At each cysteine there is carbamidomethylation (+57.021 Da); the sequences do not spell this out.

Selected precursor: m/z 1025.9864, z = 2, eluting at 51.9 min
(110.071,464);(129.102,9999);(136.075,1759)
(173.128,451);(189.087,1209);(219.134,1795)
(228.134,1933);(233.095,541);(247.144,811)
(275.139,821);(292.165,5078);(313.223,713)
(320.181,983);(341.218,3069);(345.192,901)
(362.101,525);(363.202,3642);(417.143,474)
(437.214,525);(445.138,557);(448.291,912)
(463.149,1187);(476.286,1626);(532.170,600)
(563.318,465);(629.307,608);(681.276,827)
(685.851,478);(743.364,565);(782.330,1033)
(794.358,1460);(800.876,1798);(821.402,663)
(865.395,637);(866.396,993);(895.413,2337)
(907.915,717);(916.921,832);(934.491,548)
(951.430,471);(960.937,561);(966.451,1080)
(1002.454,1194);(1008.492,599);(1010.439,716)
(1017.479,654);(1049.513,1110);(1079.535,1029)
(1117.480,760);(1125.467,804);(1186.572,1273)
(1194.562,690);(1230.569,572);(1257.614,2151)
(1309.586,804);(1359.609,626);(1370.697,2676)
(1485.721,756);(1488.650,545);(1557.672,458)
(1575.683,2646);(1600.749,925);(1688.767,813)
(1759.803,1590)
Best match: YKAISEELDHALN[+0.9840]DMTSI 99%
Modifications: deamidation on N13
Molecular formula: C88H139N21O33S
Calculated monoisotopic mass: 2049.9565 Da
Backbone bonds with an ion: 15 of 17
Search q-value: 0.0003
Stretches of unproven order: Y1-K2, S17-I18
Ion assignments:
110.071: imm. H
136.075: imm. Y
189.087: int. TS
219.134: y2
233.095: int. MT
275.139: b2-NH3
292.165: b2
313.223: int. KAI
320.181: y3
345.192: b3-H2O
362.101: int. N[+0.9840]DM
363.202: b3
437.214: int. LDHA
448.291: a4
463.149: int. N[+0.9840]DMT
476.286: b4
563.318: b5
629.307: b11++
681.276: y6
685.851: b12++
743.364: b13++
794.358: y7
800.876: b14++
821.402: b7
865.395: y8
866.396: b15++
907.915: b16-H2O++
916.921: b16++
934.491: b8
951.430: b17-H2O++
1002.454: y9
1017.479: prec-NH3++
1049.513: b9
1117.480: y10
1186.572: b10
1230.569: y11
1257.614: b11
1359.609: y12
1370.697: b12
1485.721: b13
1488.650: y13
1557.672: y14-H2O
1575.683: y14
1600.749: b14
1688.767: y15
1759.803: y16

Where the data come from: The sample was prepared from Homo sapiens. Conditions of this sample: material: right atrium biopsy; clinical group: mitral valve regurgitation; fraction: 1. Digestion of the proteins employed trypsin. Note that the data were acquired on Q Exactive with HCD fragmentation.